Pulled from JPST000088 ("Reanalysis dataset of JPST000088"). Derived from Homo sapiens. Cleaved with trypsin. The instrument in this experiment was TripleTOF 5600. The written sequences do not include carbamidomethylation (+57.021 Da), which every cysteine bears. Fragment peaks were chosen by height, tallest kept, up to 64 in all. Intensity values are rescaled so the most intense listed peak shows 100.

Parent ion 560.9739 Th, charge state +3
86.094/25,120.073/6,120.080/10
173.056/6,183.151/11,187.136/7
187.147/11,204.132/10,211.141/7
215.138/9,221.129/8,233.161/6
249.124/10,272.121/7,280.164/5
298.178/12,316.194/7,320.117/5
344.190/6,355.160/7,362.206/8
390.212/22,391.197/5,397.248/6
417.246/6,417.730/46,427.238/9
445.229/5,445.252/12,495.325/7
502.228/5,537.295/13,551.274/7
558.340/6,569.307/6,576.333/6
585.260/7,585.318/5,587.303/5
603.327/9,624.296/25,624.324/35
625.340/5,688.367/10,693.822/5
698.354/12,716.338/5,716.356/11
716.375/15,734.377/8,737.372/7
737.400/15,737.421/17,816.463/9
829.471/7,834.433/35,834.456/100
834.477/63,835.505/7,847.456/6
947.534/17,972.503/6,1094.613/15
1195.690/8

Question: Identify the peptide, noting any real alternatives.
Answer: GDVTLTFLPLSFWGK (very strong)

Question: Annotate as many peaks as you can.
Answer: y7 (834.456), y7++ (417.730), y5 (624.324), Imm-L/I (86.094), y3 (390.212), y8 (947.534), y9 (1094.613), y6 (737.400), int(PLS) (298.178), int(TL-CO) (187.147), b7-H2O (716.356), Imm-F (120.080), y2 (204.132), int(TF) (249.124), int(TL) (215.138), int(TF-CO) (221.129), b7 (734.377), int(LTF) (362.206), b3 (272.121), b4-H2O (355.160), b8 (847.456), b2 (173.056), int(PLS-H2O) (280.164), b6 (587.303)

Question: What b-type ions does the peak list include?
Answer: b2, b3, b6, b7 and b8.

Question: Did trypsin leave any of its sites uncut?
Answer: There are none.

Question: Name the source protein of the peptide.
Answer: CD109 antigen (CD109, Q6YHK3), residues 262 to 276.